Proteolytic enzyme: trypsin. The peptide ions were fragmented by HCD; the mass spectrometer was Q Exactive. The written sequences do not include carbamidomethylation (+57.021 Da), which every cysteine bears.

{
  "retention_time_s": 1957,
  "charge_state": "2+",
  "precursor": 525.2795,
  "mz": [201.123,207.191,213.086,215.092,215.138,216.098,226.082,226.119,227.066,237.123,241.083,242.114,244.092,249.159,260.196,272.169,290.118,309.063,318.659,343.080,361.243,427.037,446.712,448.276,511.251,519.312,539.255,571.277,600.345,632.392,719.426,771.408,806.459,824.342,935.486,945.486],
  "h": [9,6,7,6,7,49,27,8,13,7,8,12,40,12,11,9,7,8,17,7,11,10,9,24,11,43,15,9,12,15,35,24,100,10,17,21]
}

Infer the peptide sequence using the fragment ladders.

The precursor's neutral mass is 1048.544 Da, given m/z 525.2795 and charge 2+.

The y ions, taken from the C-terminus, build up from water plus a proton (19.018):
y2 260.196: +241.178 = maybe K + L/I; order not shown
y3 361.243: +101.047 = T
y4 448.276: +87.033 = S
y5 519.312: +71.036 = A
y6 632.392: +113.080 = L/I
y7 719.426: +87.034 = S
y8 806.459: +87.033 = S
Intact peptide (MH+) less the final y ion: 243.09 = maybe D + Q, or E + N, or G + W; order not shown

Putting the steps together: {243.09}SSLAST{241.178}. This is not a full sequence. L stands for leucine or isoleucine, which have the same mass.

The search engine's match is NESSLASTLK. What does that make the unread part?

243.09: NE, 243.086 by calculation
241.178: LK, 241.179 by calculation
Total: 1048.540 Da calculated, 1048.544 Da from the precursor.

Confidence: 0.99
Fragment assignments:
260.196 → y2
361.243 → y3
448.276 → y4
519.312 → y5
632.392 → y6
719.426 → y7
806.459 → y8
244.092 → b2
226.082 → b2-H2O
227.066 → b2-NH3
216.098 → a2
201.123 → internal SL
215.138 → internal TL